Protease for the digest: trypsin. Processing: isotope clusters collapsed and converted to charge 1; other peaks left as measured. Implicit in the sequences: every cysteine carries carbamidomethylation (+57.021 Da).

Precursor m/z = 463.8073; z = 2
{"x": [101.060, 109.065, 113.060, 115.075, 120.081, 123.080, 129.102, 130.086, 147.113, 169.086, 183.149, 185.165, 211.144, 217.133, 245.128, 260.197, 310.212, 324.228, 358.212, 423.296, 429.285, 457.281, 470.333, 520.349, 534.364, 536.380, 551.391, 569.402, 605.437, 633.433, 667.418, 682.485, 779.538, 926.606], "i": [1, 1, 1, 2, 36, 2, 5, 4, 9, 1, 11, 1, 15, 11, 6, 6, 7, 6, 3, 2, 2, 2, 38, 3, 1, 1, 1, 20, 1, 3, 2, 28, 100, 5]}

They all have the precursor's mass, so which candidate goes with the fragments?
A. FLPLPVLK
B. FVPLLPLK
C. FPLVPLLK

C: FPLVPLLK. b and y ions with a match: 6 for A, 6 for B and 10 for C.

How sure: 99%
Identified fragments: Imm-F 120.081 | y1-H2O 129.102 | y1-NH3 130.086 | y1 147.113 | int(PL-CO) 183.149 | int(PL) 211.144 | a2 217.133 | b2 245.128 | y2 260.197 | int(PLV) 310.212 | int(PLL) 324.228 | b3 358.212 | int(LVPL) 423.296 | a4 429.285 | b4 457.281 | y4 470.333 | int(PLVPL) 520.349 | y5 569.402 | int(PLVPLL) 633.433 | b6 667.418 | y6 682.485 | y7 779.538 | p 926.606